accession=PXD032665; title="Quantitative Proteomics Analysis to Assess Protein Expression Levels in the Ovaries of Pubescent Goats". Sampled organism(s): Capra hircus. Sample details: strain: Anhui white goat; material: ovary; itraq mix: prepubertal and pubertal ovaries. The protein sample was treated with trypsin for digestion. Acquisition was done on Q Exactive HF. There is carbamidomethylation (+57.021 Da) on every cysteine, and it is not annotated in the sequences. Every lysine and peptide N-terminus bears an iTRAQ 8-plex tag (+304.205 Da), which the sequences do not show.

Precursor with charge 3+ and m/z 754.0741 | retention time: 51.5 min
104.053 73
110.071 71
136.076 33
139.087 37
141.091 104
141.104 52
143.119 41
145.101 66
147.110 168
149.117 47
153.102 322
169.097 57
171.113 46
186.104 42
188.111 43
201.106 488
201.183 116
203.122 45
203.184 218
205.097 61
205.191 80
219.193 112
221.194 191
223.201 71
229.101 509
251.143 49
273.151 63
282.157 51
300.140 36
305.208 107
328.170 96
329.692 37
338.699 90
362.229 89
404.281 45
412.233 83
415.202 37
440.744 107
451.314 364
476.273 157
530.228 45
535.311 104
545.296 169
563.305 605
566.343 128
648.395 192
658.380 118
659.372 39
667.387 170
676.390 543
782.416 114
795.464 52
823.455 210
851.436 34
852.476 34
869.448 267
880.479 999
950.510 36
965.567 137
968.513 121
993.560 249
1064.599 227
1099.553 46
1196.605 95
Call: GNSIFGLAPMVSDTDK
How sure: confident
Alternative assignments: none
Modified residues: only the fixed ones
Molecular formula: C85[13C]14H162N24[15N]2O31S
Monoisotopic mass: 2259.2030 Da
Share of listed intensity explained: 73%
Bonds covered: 15 of 15
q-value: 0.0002
Assignments: imm(M) at 104.053; GL-CO internal at 143.119; AP internal at 169.097; GL internal at 171.113; PM-CO internal at 201.106; FG internal at 205.097; PM internal at 229.101; whole tag at 305.208; PMV internal at 328.170; b1 at 362.229; y1 at 451.314; b2 at 476.273; PMVSD internal at 530.228; a3 at 535.311; b3-H2O at 545.296; b3 at 563.305; y2 at 566.343; a4 at 648.395; b4-H2O at 658.380; y3 at 667.387; b4 at 676.390; y4 at 782.416; a5 at 795.464; b5 at 823.455; y5-H2O at 851.436; a6 at 852.476; y5 at 869.448; b6 at 880.479; y6-H2O at 950.510; a7 at 965.567; y6 at 968.513; b7 at 993.560; b8 at 1064.599; y7 at 1099.553; y8 at 1196.605